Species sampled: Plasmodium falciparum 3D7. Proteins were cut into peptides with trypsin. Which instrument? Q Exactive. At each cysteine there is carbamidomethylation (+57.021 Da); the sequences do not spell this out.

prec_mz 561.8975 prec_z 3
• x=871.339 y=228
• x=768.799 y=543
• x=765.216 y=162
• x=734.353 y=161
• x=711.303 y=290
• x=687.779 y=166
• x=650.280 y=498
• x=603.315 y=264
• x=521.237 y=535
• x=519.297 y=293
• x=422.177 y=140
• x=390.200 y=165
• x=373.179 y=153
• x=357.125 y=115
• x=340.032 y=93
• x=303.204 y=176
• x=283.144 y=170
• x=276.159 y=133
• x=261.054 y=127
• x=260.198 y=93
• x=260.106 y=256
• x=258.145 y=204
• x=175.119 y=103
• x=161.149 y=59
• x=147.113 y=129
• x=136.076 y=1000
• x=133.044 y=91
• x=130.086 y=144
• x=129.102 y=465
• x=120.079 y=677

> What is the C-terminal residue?
Lysine, i.e. K.

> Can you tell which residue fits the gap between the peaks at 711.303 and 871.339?
Spacing 160.036 -> cysteine (C) with carbamidomethylation, residue mass 160.031.

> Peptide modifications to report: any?
No, nothing to report.

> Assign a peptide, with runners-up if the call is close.
1. FYREDCYEMNEK: 99%

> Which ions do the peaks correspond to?
F immonium 120.079
y1-H2O 129.102
y1-NH3 130.086
C(cam) immonium 133.044
Y immonium 136.076
y1 147.113
y2-H2O 258.145
y2 276.159
a2 283.144
y3-NH3 373.179
y3 390.200
y4 521.237
y5 650.280
b5 711.303
y11^2 768.799
b6 871.339

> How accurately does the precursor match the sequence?
Taking 561.8974 as the calculated m/z, the error equals +0.1 ppm.

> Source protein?
NLI interacting factor-like phosphatase, putative (PF3D7_0515900, Q8I3U9), residues 143 to 154.

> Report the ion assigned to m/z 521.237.
The signal at m/z 521.237 corresponds to y4, namely the last 4 residues (MNEK), charge 1+.